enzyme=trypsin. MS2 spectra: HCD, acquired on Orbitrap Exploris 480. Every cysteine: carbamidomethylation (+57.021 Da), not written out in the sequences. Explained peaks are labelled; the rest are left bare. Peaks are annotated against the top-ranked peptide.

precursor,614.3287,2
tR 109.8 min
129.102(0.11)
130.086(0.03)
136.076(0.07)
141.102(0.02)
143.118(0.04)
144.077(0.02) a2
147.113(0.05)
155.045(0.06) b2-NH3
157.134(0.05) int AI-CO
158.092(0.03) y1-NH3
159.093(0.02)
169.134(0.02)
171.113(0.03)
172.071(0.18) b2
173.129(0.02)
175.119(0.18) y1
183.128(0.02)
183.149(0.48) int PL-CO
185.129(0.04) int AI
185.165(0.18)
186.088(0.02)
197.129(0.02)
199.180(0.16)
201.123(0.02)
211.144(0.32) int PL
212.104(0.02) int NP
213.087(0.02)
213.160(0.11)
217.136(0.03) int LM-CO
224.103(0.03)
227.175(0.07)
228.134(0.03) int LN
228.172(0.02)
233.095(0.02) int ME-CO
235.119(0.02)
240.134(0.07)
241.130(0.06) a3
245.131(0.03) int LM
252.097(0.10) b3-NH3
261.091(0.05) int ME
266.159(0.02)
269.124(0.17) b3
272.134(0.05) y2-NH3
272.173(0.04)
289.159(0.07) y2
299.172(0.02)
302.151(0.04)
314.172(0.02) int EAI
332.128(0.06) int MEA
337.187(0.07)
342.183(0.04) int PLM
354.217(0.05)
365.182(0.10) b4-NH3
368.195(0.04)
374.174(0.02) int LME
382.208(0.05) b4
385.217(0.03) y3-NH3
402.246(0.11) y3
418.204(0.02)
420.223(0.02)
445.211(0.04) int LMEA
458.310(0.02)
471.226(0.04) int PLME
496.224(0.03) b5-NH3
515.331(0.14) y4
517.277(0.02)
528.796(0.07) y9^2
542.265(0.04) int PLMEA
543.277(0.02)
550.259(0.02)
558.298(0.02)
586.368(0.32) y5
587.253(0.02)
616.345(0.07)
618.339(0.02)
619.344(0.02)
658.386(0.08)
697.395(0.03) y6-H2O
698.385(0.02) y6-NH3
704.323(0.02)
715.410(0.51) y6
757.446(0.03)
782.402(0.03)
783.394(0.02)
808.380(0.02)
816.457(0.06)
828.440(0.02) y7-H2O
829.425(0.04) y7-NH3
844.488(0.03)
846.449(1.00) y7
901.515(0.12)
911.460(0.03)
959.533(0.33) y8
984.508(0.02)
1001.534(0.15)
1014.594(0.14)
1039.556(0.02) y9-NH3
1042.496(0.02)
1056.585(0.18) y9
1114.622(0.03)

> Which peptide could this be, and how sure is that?
1) GNPLMEAILNR (very strong)
Likely co-fragmented peptide: ILGQTVVVENR, 2+, precursor 614.36. Ions: b2 227.175, y3 418.204, y7 816.457, y9 1001.534, y10 1114.622